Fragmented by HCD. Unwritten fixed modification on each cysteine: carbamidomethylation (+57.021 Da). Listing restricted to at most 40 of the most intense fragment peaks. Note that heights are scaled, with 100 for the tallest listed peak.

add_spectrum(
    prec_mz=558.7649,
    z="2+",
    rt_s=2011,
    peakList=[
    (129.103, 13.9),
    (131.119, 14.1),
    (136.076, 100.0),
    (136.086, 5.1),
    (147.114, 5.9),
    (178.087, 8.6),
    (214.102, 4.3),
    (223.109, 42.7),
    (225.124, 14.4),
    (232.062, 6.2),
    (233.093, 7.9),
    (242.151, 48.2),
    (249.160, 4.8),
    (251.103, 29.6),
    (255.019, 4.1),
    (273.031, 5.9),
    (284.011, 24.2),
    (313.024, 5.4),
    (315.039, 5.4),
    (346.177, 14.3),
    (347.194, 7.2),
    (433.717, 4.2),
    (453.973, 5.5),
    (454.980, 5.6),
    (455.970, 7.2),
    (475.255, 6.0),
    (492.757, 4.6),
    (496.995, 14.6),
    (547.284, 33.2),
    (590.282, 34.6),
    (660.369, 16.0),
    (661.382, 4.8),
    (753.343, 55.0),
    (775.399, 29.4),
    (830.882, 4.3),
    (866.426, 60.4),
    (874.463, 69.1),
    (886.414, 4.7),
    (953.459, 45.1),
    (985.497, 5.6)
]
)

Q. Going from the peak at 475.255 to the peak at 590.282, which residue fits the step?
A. Delta = 115.027; match: aspartate (D) (residue mass 115.027).

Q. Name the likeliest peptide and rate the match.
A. YSLYDQAEK
Est. probability: 0.99

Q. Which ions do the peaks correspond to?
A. 129.10 (y1-H2O+) | 136.08 (immonium Y) | 147.11 (y1+) | 223.11 (a2+) | 233.09 (b2-H2O+) | 251.10 (b2+) | 346.18 (b3-H2O+) | 347.19 (y3+) | 433.72 (y7++) | 475.26 (y4+) | 590.28 (y5+) | 753.34 (y6+) | 866.43 (y7+) | 953.46 (y8+)

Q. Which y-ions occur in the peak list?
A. y1, y3, y4, y5, y6, y7 and y8.

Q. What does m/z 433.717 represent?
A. Assignment for m/z 433.717: y7++, i.e. the last 7 residues (LYDQAEK), charge 2+.

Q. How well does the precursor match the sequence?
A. With a calculated m/z of 558.7640, the error comes to +1.6 ppm.

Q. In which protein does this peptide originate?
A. 26S proteasome non-ATPase regulatory subunit 3 (PSMD3, O43242), residues 261 to 269.